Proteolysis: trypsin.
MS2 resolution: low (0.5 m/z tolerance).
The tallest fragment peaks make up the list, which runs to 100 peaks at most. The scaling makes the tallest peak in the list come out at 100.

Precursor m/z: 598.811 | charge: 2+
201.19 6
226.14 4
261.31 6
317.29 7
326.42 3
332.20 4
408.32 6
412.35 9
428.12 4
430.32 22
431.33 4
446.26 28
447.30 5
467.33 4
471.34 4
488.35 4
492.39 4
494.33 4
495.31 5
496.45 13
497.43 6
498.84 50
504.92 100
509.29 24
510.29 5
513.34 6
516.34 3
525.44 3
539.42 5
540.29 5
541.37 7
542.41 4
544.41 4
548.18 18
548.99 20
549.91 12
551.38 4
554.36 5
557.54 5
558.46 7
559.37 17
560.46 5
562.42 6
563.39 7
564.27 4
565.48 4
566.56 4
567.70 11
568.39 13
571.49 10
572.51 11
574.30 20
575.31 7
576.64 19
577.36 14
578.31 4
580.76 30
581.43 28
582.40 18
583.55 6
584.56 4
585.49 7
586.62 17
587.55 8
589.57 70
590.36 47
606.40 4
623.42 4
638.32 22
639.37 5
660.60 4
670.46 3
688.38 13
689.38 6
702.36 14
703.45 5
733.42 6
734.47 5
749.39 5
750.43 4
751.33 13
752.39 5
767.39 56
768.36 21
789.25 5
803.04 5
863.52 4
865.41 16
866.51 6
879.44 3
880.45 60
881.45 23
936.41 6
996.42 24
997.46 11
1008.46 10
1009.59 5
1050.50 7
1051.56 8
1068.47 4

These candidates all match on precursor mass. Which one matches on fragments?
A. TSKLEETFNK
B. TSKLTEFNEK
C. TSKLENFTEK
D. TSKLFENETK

Answer: A, TSKLEETFNK. The b and y ion matches total 17 for A, 10 for B, 11 for C and 10 for D.

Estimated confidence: 0.99
Peaks accounted for: y2 = 261.31, b3 = 317.29, y3 = 408.32, b4-H2O = 412.35, b4 = 430.32, b4 M+1 = 431.33, y8^2 = 504.92, y4 = 509.29, y4 M+1 = 510.29, b5-H2O = 541.37, b5 = 559.37, b5 M+1 = 560.46, parent-H2O^2 = 589.57, y5 = 638.32, y5 M+1 = 639.37, b6-H2O = 670.46, b6 = 688.38, b6 M+1 = 689.38, y6-H2O = 749.39, y6 = 767.39, y6 M+1 = 768.36, y7 = 880.45, y7 M+1 = 881.45, b8 = 936.41, y8 = 1008.46, y8 M+1 = 1009.59, b9 = 1050.50